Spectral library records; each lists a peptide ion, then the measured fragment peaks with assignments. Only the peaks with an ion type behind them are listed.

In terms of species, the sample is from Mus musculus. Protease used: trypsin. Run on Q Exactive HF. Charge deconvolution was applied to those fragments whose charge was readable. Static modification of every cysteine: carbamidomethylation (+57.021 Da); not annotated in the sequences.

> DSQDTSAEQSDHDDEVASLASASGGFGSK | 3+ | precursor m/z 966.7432
<peaks>
868.415 Th, 100 (y10)
797.377 Th, 80 (y9)
1068.531 Th, 46 (y12)
639.310 Th, 45 (y7)
710.348 Th, 30 (y8)
552.278 Th, 22 (y6)
1899.709 Th, 20 (b18-H2O)
981.497 Th, 19 (y11)
1139.570 Th, 18 (y13)
830.796 Th, 17 (b15++)
2352.025 Th, 16 (y24)
291.166 Th, 13 (y3)
880.329 Th, 10 (b16++)
1741.641 Th, 9 (b16-H2O)
1642.575 Th, 8 (b15-H2O)
547.198 Th, 6 (b5)
446.152 Th, 5 (b4)
245.077 Th, 5 (internal DE)
495.257 Th, 4 (y5)
438.235 Th, 4 (y4)
1227.045 Th, 4 (y25++)
217.082 Th, 3 (internal DT)
175.071 Th, 3 (a2)
147.113 Th, 3 (y1)
1759.650 Th, 3 (b16)
313.115 Th, 3 (b3-H2O)
234.144 Th, 3 (y2)
1660.571 Th, 3 (b15)
216.098 Th, 3 (internal SQ)
616.222 Th, 3 (b6-H2O)
915.850 Th, 2 (b17++)
244.093 Th, 2 (internal QD)
331.124 Th, 2 (b3)
203.066 Th, 2 (b2)
</peaks>
Confidence in the match: 99%

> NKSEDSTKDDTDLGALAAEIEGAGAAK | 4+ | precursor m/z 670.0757
<peaks>
1577.692 Th, 100 (b15)
1209.555 Th, 61 (y25-NH3++)
603.309 Th, 34 (y7)
474.266 Th, 32 (y6)
716.393 Th, 26 (y8)
916.475 Th, 23 (y10)
1506.651 Th, 21 (b14)
1761.809 Th, 21 (b17)
1336.549 Th, 20 (b12)
1690.769 Th, 15 (b16)
845.437 Th, 14 (y9)
987.510 Th, 13 (y11)
327.202 Th, 11 (internal ALAA)
147.112 Th, 5 (y1)
346.208 Th, 5 (y4)
185.128 Th, 4 (internal AL)
1120.479 Th, 4 (b10)
745.324 Th, 4 (b14-NH3++)
201.087 Th, 3 (internal AE)
574.244 Th, 3 (b5)
218.150 Th, 3 (y2)
243.134 Th, 3 (internal EI)
226.118 Th, 2 (b2-NH3)
272.123 Th, 2 (internal AAE)
243.145 Th, 2 (b2)
</peaks>
Confidence in the match: 99%

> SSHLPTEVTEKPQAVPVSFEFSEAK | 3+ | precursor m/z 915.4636
<peaks>
2320.174 Th, 100 (y21)
312.130 Th, 47 (b3)
1140.558 Th, 42 (y10)
2744.385 Th, 36 (parent)
425.215 Th, 35 (b4)
1535.777 Th, 33 (y14)
2433.260 Th, 9 (y22)
294.120 Th, 9 (b3-H2O)
397.220 Th, 9 (a4)
2570.317 Th, 6 (y23)
1604.829 Th, 6 (b15)
944.437 Th, 5 (y8)
251.150 Th, 5 (internal HL)
1081.526 Th, 4 (b10)
657.309 Th, 3 (internal PTEVTE)
1310.671 Th, 3 (y12)
1239.629 Th, 3 (y11)
297.156 Th, 3 (internal PQA)
396.225 Th, 3 (internal PQAV)
218.150 Th, 3 (y2)
752.355 Th, 2 (b7)
851.430 Th, 2 (b8)
223.155 Th, 2 (internal HL-CO)
407.204 Th, 2 (b4-H2O)
1209.621 Th, 2 (b11)
226.118 Th, 2 (internal PQ)
1152.085 Th, 1 (y21-NH3++)
328.151 Th, 1 (internal PTE)
434.226 Th, 1 (y4)
</peaks>
Confidence in the match: 99%

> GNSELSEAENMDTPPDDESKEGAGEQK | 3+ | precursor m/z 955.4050
<peaks>
1486.666 Th, 100 (y14)
2363.978 Th, 45 (y22)
2147.904 Th, 21 (y20)
2477.065 Th, 18 (y23)
1587.713 Th, 18 (y15)
1389.613 Th, 13 (y13)
2276.948 Th, 13 (y21)
2076.864 Th, 11 (y19)
1702.739 Th, 9 (y16)
1468.656 Th, 9 (y14-H2O)
1947.825 Th, 9 (y18)
1833.778 Th, 7 (y17)
370.136 Th, 6 (b4-H2O)
217.082 Th, 5 (internal SE)
2346.966 Th, 5 (y22-NH3)
589.299 Th, 5 (y6)
388.146 Th, 4 (b4)
259.103 Th, 4 (b3)
172.072 Th, 4 (b2)
2258.940 Th, 4 (y21-H2O)
1177.536 Th, 4 (y11)
241.093 Th, 4 (b3-H2O)
2058.851 Th, 3 (y19-H2O)
330.166 Th, 3 (internal SEL)
1303.556 Th, 3 (y24++)
2460.043 Th, 3 (y23-NH3)
425.165 Th, 3 (internal PPDD)
371.119 Th, 2 (b4-NH3)
1062.508 Th, 2 (y10)
199.071 Th, 2 (internal SE-H2O)
718.336 Th, 2 (y7)
461.235 Th, 2 (y4)
933.462 Th, 2 (y9)
155.045 Th, 2 (b2-NH3)
483.218 Th, 2 (b5-H2O)
315.130 Th, 2 (internal AEN)
501.230 Th, 2 (b5)
189.087 Th, 2 (internal SE-CO)
484.204 Th, 2 (b5-NH3)
275.171 Th, 2 (y2)
570.254 Th, 1 (b6-H2O)
1347.078 Th, 1 (y25++)
846.429 Th, 1 (y8)
242.077 Th, 1 (b3-NH3)
532.273 Th, 1 (y5)
473.236 Th, 1 (a5)
900.366 Th, 1 (b9-NH3)
</peaks>
Confidence in the match: 99%